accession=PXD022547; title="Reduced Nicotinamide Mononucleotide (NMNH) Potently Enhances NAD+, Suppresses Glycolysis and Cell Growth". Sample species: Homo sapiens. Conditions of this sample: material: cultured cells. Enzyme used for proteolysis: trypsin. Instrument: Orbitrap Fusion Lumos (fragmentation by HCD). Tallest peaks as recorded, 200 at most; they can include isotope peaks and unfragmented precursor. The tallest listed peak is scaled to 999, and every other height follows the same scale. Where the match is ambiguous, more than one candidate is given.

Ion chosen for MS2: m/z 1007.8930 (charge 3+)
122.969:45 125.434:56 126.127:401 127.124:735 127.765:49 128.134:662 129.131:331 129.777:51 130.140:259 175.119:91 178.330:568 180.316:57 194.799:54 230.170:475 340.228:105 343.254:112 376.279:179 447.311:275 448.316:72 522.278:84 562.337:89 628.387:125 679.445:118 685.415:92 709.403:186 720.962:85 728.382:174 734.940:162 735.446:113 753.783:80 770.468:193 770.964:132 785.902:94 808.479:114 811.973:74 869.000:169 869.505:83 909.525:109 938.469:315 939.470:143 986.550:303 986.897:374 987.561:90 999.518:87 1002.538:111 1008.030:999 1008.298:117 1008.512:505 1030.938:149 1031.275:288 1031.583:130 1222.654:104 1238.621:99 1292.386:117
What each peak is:
376.279 y1 +K(+229.16)
447.311 y2 +A
562.337 y3 +D
709.403 y4 +F
808.479 y5 +V
909.525 y6 +T
343.254 b1 +(+229.16)-L
628.387 b4 +IGD
770.468 b6 +AA
685.415 b9 2+ +K(+229.16)NQ
734.940 b10 2+ +V
230.170 intact tag
126.127 reporter ion
127.124 reporter ion
128.134 reporter ion
129.131 reporter ion
130.140 reporter ion
448.316 y2 isotope
735.446 b10 2+ isotope
Ranking:
- (+229.16)-LIGDAAK(+229.16)NQVAM(+15.99)NPTNTVFDAK(+229.16) (secure, 99%)
Mods: a TMT 6/10/11-plex tag on the N-terminus, a TMT 6/10/11-plex tag on K7, oxidation on M12 and a TMT 6/10/11-plex tag on K22
Precursor mass error: -0.1 ppm
Matched intensity: 43%
Cleavages seen: 11 of 21
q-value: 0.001
From protein: Heat shock cognate 71 kDa protein (HSPA8, P11142)
Organism: Homo sapiens